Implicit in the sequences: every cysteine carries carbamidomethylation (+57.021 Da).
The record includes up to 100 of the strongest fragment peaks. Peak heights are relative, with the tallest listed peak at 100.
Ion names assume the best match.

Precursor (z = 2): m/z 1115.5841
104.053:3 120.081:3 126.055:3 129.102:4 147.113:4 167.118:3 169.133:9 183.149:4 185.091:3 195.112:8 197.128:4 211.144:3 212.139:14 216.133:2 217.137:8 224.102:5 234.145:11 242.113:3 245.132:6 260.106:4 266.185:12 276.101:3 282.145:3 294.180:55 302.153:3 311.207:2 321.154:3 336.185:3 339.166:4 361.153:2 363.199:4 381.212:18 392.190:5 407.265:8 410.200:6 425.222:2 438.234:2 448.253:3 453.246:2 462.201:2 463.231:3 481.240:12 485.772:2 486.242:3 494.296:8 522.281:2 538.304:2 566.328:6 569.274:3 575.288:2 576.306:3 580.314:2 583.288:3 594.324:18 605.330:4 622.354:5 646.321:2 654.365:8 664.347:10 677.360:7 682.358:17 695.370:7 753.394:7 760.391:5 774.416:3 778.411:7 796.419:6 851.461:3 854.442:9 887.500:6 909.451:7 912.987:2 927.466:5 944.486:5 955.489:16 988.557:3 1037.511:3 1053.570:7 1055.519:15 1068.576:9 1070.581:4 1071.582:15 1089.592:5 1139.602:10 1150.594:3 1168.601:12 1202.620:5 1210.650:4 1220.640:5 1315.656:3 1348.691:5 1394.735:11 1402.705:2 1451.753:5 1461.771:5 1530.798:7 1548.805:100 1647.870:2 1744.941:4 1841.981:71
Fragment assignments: y1 at 147.11 | y2 at 234.15 | y3 at 381.21 | y4 at 494.30 | y5 at 622.35 | y6 at 753.39 | y7 at 854.44 | y8 at 955.49 | y9 at 1068.58 | y10 at 1139.60 | y11 at 1210.65 | y13 at 1394.74 | y14 at 1451.75 | y15 at 1548.81 | y16 at 1647.87 | y17 at 1744.94 | y18 at 1841.98 | b2 at 245.13 | b3 at 302.15 | b5 at 486.24 | b6 at 583.29 | b7 at 682.36 | y1-H2O at 129.10 | y2-H2O at 216.13 | y3-H2O at 363.20 | y5-NH3 at 605.33 | y15-H2O at 1530.80 | y18-NH3++ at 912.99 | b7-H2O at 664.35 | a2 at 217.14 | a7 at 654.37 | internal-PP-CO at 167.12 | internal-PV-CO at 169.13 | internal-SP at 185.09 | internal-PP at 195.11 | internal-PV at 197.13 | internal-GSP-H2O at 224.10 | internal-GSP at 242.11 | internal-MQ at 260.11 | internal-MGS at 276.10 | internal-SPP at 282.15 | internal-PPV at 294.18 | internal-GSPP at 339.17 | internal-TMQ at 361.15 | internal-PGPSA at 410.20 | internal-PPVPG at 448.25 | internal-TTMQ at 462.20 | internal-PGPSAA at 481.24 | Imm-M at 104.05 | Imm-F at 120.08
Sequence: LMGSPPVPGPSAALTTMQLFSK (prob. 0.99)
PTMs: none
Monoisotopic mass: 2229.1537 Da
Error: -0.0 ppm
Intensity explained: 66%
Cleavages seen: 19 of 21
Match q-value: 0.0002
Order taken from the database: L1-M2, P10-S11

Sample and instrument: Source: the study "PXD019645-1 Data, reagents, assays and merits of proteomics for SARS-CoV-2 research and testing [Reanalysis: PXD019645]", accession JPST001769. Peptides were generated by digestion with trypsin. Tandem mass spectra were obtained on Orbitrap Fusion Lumos.